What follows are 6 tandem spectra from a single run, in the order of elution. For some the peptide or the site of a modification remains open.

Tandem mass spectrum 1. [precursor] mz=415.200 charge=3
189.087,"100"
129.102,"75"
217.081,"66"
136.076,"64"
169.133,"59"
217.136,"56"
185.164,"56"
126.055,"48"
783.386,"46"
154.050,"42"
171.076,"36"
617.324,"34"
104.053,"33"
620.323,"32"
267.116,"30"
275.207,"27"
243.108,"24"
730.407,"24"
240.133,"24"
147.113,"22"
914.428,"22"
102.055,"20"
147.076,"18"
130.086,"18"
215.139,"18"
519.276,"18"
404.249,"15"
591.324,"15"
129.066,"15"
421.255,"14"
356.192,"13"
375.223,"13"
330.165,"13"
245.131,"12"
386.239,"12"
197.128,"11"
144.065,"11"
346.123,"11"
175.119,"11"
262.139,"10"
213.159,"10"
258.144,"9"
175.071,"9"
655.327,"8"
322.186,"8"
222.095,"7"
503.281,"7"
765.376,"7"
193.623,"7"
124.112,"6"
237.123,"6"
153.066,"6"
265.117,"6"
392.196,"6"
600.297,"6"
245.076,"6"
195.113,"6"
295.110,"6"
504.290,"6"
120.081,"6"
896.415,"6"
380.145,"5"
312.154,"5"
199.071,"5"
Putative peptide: SEIMYTDEKK
Confidence: very high, 99%
Protein: Lipocalin/cytosolic fatty-acid binding domain-containing protein (LOC100050100, A0A3Q2GS71)
Labelled peaks: 147.11 is y1 +K | 275.21 is y2 +K | 404.25 is y3 +E | 519.28 is y4 +D | 620.32 is y5 +T | 783.39 is y6 +Y | 392.20 is y6(2+) | 914.43 is y7 +M | 217.08 is b2 +SE | 330.17 is b3 +I | 129.10 is y1-H2O | 130.09 is y1-NH3 | 386.24 is y3-H2O | 193.62 is y3-H2O(2+) | 765.38 is y6-H2O | 896.42 is y7-H2O | 199.07 is b2-H2O | 312.15 is b3-H2O | 189.09 is a2 | 346.12 is internal-TDE | 380.15 is internal-YTD | 102.06 is imm(E) | 104.05 is imm(M) | 136.08 is imm(Y)

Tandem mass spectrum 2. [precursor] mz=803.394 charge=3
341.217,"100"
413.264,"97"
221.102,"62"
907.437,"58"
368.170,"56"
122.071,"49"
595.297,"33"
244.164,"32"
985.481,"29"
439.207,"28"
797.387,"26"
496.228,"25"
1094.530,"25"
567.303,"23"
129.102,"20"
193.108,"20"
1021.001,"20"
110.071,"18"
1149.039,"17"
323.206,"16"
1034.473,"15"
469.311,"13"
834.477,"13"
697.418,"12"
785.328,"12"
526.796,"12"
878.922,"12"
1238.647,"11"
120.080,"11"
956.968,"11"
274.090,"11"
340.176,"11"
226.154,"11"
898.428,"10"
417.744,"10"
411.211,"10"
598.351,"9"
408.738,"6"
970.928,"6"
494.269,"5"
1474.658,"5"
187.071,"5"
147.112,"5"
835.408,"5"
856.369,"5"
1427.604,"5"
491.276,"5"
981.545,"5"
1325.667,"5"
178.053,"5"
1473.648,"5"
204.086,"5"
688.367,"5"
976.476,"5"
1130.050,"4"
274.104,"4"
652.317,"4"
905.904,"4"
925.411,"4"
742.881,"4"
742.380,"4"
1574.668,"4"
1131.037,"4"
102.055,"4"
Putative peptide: unknown

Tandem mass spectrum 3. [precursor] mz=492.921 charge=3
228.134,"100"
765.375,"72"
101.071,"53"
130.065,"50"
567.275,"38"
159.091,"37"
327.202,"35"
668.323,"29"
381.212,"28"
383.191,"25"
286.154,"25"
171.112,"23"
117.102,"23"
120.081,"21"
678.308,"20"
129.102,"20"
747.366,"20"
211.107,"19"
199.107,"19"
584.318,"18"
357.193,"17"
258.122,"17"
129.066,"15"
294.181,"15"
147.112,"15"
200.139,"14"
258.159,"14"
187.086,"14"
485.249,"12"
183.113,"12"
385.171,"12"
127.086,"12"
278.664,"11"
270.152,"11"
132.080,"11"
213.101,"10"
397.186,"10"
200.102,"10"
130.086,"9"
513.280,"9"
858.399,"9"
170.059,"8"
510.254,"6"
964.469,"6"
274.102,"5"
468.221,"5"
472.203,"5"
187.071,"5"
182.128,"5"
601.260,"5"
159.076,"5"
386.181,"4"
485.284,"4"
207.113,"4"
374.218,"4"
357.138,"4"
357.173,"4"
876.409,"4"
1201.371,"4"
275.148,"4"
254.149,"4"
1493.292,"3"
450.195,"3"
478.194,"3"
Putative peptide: VQVWAQPTGESFK
Confidence: very high, 99%
Protein: Alpha-2-HS-glycoprotein (AHSG, A0A5F5Q0V8)
Labelled peaks: 147.11 is y1 +K | 294.18 is y2 +F | 381.21 is y3 +S | 510.25 is y4 +E | 567.28 is y5 +G | 668.32 is y6 +T | 765.38 is y7 +P | 383.19 is y7(2+) | 964.47 is y9 +AQ | 228.13 is b2 +VQ | 327.20 is b3 +V | 513.28 is b4 +W | 584.32 is b5 +A | 129.10 is y1-H2O | 130.09 is y1-NH3 | 747.37 is y7-H2O | 876.41 is y8-NH3 | 211.11 is b2-NH3 | 200.14 is a2 | 485.28 is a4 | 159.08 is internal-TG | 171.11 is internal-PT-CO | 187.07 is internal-GE | 199.11 is internal-PT | 200.10 is internal-AQ | 258.12 is internal-WA | 258.16 is internal-VW-CO | 274.10 is internal-GES | 286.15 is internal-VW | 357.19 is internal-VWA | 385.17 is internal-PTGE | 386.18 is internal-WAQ | 472.20 is internal-PTGES | 485.25 is internal-QVWA | 101.07 is imm(Q) | 120.08 is imm(F) | 159.09 is imm(W)

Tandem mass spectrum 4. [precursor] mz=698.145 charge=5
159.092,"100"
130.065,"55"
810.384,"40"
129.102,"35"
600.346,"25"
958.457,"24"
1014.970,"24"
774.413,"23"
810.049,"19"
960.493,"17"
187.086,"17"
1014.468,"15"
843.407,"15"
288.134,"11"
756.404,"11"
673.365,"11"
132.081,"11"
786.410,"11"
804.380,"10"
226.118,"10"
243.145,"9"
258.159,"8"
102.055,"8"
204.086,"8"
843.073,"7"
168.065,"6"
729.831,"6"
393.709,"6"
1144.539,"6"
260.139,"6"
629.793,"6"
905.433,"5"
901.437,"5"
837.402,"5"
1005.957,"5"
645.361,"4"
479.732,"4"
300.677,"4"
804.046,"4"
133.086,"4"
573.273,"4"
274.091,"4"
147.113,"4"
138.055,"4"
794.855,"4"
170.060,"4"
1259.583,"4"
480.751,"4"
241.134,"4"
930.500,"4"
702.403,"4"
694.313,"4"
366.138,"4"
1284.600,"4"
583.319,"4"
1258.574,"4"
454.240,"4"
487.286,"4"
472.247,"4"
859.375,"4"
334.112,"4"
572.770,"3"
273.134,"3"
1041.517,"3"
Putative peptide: KVGTTWTWVGTNKPLTEEAENWGDGEPNNKK
Confidence: very high, 99%
Protein: Selectin L (SELL, F7E0Z9)
Labelled peaks: 147.11 is y1 +K | 600.35 is y5 | 300.68 is y5(2+) | 786.41 is y7 +GE | 393.71 is y7(2+) | 901.44 is y8 +D | 958.46 is y9 +G | 479.73 is y9(2+) | 1144.54 is y10 +W | 572.77 is y10(2+) | 1258.57 is y11 +N | 629.79 is y11(2+) | 694.31 is y12(2+) +E | 729.83 is y13(2+) +A | 1014.47 is y18(2+) | 810.05 is y22(3+) | 843.07 is y23(3+) +V | 487.29 is b5 | 673.37 is b6 +W | 774.41 is b7 +T | 960.49 is b8 +W | 480.75 is b8(2+) | 129.10 is y1-H2O | 583.32 is y5-NH3 | 1005.96 is y18-NH3(2+) | 756.40 is b7-H2O | 243.15 is internal-NK | 260.14 is internal-TW-CO | 288.13 is internal-TW | 454.24 is internal-PNNK | 102.06 is imm(E) | 159.09 is imm(W) | 573.27 is y10(2+) 13C | 810.38 is y22(3+) 13C | 843.41 is y23(3+) 13C | 1014.97 is y18(2+) 13C | 1259.58 is y11 13C

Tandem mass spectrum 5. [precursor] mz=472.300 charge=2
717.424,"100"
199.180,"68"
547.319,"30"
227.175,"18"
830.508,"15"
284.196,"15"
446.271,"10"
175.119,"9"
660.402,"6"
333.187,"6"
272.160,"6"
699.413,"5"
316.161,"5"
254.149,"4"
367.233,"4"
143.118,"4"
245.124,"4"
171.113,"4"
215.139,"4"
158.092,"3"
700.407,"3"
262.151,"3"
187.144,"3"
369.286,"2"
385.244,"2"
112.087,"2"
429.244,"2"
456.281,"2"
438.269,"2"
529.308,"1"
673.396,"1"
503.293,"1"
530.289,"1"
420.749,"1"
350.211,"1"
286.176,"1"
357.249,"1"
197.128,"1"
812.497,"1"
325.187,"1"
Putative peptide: LGLTATLVR
Confidence: high, 90%
Labelled peaks: 175.12 is y1 +R | 660.40 is y6 | 830.51 is y8 +GL | 171.11 is b2 +LG | 284.20 is b3 +L | 385.24 is b4 +T | 456.28 is b5 +A | 158.09 is y1-NH3 | 812.50 is y8-H2O | 367.23 is b4-H2O | 438.27 is b5-H2O | 143.12 is a2 | 357.25 is a4 | 112.09 is imm(R-NH3)

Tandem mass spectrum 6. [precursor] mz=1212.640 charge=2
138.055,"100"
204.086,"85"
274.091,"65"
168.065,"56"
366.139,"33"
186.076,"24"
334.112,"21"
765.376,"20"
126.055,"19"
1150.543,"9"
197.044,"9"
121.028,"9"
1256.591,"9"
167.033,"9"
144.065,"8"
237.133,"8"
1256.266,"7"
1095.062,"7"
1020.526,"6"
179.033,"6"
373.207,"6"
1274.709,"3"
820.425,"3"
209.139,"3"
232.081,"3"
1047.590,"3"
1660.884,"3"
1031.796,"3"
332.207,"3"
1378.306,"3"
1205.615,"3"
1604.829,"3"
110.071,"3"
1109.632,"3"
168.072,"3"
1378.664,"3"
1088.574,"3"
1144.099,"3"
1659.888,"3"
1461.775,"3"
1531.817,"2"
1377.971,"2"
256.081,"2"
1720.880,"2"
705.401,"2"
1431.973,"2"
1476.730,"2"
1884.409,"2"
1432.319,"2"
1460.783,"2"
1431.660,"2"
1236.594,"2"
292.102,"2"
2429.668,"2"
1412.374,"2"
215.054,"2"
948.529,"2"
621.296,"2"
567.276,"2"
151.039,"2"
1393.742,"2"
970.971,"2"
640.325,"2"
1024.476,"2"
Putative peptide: HVLNQIDKVQVWAQPTGESFK
Confidence: high, 90%
Protein: Alpha-2-HS-glycoprotein (AHSG, A0A5F5Q0V8)
Labelled peaks: 567.28 is y5 | 765.38 is y7 +PT | 1150.54 is y10 +WAQ | 1476.73 is y13 +VQV | 1604.83 is y14 +K | 1144.10 is y20(2+) | 237.13 is b2 +HV | 705.40 is b6 | 820.43 is b7 +D | 948.53 is b8 +K | 1047.59 is b9 +V | 1274.71 is b11 +QV | 1460.78 is b12 +W | 1531.82 is b13 +A | 1659.89 is b14 +Q | 332.21 is b3-H2O | 209.14 is a2 | 110.07 is imm(H) | 1461.78 is b12 13C | 1660.88 is b14 13C

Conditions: Sample: Equus caballus. Sample conditions: material: pregnant mare serum gonadotropin product; product: company D. The proteins underwent trypsin digestion. The instrument was Q Exactive.